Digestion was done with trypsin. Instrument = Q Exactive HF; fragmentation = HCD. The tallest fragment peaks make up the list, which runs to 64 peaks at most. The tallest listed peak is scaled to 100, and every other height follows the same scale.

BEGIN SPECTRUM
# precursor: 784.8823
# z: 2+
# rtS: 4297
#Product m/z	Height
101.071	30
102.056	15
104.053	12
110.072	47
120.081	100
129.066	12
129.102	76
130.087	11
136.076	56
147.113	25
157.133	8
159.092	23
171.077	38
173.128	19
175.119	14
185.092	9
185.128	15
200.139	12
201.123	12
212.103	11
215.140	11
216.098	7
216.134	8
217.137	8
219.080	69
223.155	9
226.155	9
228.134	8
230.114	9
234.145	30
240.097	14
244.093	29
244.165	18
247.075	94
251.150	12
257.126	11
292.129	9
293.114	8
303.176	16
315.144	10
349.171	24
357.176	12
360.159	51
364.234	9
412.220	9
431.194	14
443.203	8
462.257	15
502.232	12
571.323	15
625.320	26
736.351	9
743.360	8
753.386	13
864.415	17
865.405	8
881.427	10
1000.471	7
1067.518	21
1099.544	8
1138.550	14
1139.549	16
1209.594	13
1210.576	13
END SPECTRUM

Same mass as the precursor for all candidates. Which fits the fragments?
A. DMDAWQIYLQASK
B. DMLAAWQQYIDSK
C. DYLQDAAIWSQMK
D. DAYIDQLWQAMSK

B, which is DMLAAWQQYIDSK. Matched b and y ions stand at 3 for A, 14 for B, 1 for C and 2 for D.

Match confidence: very likely, 90%
Assignments:
m/z 147.11: y1
m/z 234.15: y2
m/z 349.17: y3
m/z 462.26: y4
m/z 625.32: y5
m/z 753.39: y6
m/z 881.43: y7
m/z 1067.52: y8
m/z 1138.55: y9
m/z 1209.59: y10
m/z 247.08: b2
m/z 360.16: b3
m/z 431.19: b4
m/z 502.23: b5
m/z 129.10: y1-H2O
m/z 130.09: y1-NH3
m/z 216.13: y2-H2O
m/z 736.35: y6-NH3
m/z 864.42: y7-NH3
m/z 219.08: a2
m/z 157.13: int(LA-CO)
m/z 185.13: int(LA)
m/z 257.13: int(QQ)
m/z 292.13: int(QY)
m/z 315.14: int(WQ)
m/z 443.20: int(WQQ)
m/z 101.07: imm Q
m/z 104.05: imm M
m/z 136.08: imm Y
m/z 159.09: imm W
m/z 1139.55: y9 13C